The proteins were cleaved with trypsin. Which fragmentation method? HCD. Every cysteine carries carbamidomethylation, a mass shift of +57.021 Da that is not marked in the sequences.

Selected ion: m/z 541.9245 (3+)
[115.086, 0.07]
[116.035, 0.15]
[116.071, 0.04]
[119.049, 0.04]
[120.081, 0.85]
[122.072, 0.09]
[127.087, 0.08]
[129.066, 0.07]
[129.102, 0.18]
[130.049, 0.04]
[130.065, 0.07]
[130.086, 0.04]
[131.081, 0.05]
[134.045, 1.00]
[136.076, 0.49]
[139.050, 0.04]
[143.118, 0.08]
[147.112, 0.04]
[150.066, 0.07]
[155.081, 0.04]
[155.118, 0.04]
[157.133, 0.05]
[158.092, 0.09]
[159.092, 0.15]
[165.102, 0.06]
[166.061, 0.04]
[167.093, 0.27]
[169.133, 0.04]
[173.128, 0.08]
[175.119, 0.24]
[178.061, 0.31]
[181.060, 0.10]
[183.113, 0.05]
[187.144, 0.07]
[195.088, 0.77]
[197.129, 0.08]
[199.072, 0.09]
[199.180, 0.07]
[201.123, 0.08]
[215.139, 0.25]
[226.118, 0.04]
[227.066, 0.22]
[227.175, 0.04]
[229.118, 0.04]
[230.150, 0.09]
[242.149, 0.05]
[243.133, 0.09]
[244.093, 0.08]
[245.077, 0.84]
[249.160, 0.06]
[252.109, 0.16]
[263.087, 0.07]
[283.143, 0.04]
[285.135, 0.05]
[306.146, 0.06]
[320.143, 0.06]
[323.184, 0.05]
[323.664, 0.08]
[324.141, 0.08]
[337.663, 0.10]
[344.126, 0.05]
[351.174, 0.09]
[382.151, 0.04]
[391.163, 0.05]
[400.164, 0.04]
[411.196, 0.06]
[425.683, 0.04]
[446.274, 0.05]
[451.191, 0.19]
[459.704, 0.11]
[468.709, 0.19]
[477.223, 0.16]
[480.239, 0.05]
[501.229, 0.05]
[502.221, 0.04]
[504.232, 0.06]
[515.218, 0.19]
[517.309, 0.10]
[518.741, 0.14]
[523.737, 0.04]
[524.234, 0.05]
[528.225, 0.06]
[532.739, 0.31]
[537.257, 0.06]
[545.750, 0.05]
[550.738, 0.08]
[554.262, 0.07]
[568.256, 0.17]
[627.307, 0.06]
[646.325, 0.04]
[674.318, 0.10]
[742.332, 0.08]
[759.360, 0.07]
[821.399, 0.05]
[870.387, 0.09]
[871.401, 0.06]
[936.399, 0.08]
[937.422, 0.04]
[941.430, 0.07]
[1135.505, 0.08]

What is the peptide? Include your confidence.
GHGVWHFDQALLED [0.99]

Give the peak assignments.
116.035	y1-H2O
120.081	Imm-F
134.045	y1
159.092	Imm-W
167.093	a2
195.088	b2
199.180	int. LL-CO
215.139	int. LE-CO
227.175	int. LL
243.133	int. LE
244.093	int. DQ
245.077	y2-H2O
252.109	b3
263.087	y2
285.135	int. HF
323.184	a4
337.663	b6(2+)
351.174	b4
391.163	int. FDQ
400.164	int. HFD
411.196	b7(2+)
459.704	b8-H2O(2+)
468.709	b8(2+)
480.239	int. HGVW
523.737	b9-H2O(2+)
524.234	b9-H2O(2+) 13C
532.739	b9(2+)
537.257	b5
568.256	b10(2+)
646.325	a6
674.318	b6
1135.505	b10

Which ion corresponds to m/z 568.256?
m/z 568.256, ion b10(2+), the first 10 residues (GHGVWHFDQA), charge 2+.

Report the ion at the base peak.
The ion at m/z 134.045 is y1, corresponding to the last residue (D), charge 1+.

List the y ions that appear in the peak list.
y1 and y2.

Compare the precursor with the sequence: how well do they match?
Error +2.4 ppm vs. calculated m/z 541.9232.